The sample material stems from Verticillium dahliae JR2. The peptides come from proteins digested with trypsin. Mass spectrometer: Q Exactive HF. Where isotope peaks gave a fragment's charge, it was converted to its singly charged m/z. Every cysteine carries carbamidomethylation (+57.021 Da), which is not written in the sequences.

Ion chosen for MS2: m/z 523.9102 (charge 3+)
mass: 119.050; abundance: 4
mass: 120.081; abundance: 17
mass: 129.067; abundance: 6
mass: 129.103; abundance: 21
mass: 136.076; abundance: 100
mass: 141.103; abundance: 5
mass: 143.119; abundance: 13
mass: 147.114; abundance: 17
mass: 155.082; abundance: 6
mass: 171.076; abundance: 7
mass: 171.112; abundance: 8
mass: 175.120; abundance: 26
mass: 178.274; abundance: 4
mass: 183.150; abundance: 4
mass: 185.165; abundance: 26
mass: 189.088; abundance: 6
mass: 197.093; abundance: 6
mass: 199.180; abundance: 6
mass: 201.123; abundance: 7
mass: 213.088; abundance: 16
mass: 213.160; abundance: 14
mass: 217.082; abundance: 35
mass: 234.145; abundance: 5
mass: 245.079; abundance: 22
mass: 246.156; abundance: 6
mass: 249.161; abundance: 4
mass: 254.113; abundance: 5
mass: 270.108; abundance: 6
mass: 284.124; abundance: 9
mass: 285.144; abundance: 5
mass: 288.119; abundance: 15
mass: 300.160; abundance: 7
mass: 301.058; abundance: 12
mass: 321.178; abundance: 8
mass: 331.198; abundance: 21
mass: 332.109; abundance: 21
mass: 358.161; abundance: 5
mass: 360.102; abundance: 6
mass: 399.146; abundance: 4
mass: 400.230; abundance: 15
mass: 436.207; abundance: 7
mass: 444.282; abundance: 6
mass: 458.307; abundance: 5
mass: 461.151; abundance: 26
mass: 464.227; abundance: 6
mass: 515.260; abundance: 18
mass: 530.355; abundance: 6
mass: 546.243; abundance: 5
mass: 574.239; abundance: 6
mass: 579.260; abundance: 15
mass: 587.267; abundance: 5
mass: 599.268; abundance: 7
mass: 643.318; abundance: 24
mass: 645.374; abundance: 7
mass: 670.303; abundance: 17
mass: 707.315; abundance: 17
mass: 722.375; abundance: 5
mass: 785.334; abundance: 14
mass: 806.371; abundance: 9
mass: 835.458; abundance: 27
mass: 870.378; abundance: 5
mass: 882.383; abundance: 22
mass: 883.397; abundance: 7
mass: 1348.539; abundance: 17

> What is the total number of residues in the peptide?
A total of 14 residues.

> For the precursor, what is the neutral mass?
1568.709 Da, the result of (m/z minus 1.00728) times 3.

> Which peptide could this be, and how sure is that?
TDAVEALYQDM(+15.99)AAR
Estimated confidence: very strong
Other candidates: nothing close

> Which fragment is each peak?
136.076,imm. Y
175.120,y(1)
189.088,a(2)
217.082,b(2)
246.156,y(2)
270.108,b(3)-H2O
288.119,b(3)
400.230,y(4)-CH4SO
464.227,y(4)
515.260,y(5)-CH4SO
579.260,y(5)
587.267,b(6)
643.318,y(6)-CH4SO
707.315,y(6)
870.378,y(7)

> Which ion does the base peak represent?
m/z 136.076 is imm. Y: the immonium ion of tyrosine.

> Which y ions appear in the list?
y1, y2, y4, y5, y6 and y7.